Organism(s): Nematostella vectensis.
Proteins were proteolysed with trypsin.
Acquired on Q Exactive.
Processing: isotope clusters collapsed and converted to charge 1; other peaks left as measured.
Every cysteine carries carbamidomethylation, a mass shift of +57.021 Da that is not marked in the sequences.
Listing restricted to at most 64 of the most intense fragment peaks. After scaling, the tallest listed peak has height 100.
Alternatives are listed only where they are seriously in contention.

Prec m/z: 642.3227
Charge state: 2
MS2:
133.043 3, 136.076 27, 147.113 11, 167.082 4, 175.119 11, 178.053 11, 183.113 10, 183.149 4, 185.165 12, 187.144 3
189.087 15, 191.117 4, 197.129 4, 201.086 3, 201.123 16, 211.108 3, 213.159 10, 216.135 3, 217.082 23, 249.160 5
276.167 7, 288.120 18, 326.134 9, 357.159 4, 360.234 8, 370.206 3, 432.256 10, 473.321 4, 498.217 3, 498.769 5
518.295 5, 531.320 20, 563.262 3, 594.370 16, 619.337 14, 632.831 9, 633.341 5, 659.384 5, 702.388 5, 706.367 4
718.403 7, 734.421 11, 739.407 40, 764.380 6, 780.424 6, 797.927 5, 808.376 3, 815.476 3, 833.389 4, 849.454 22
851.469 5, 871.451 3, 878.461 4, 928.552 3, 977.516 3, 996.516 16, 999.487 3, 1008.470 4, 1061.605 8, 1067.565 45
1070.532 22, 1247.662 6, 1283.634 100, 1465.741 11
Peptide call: SEAFDNFLGRK
P(correct): 0.99
Next best: none
Elemental formula: C57H86N16O18 | Calculated mass: 1282.6306 Da | Mass error: +0.2 ppm | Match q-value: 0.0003 | Species: Nematostella vectensis
Peaks accounted for:
- 147.113: y(1)
- 360.234: y(3)
- 473.321: y(4)
- 734.421: y(6)
- 849.454: y(7)
- 996.516: y(8)
- 498.769: y(8)(2+)
- 1067.565: y(9)
- 217.082: b(2)
- 288.120: b(3)
- 189.087: a(2)
- 1283.634: precursor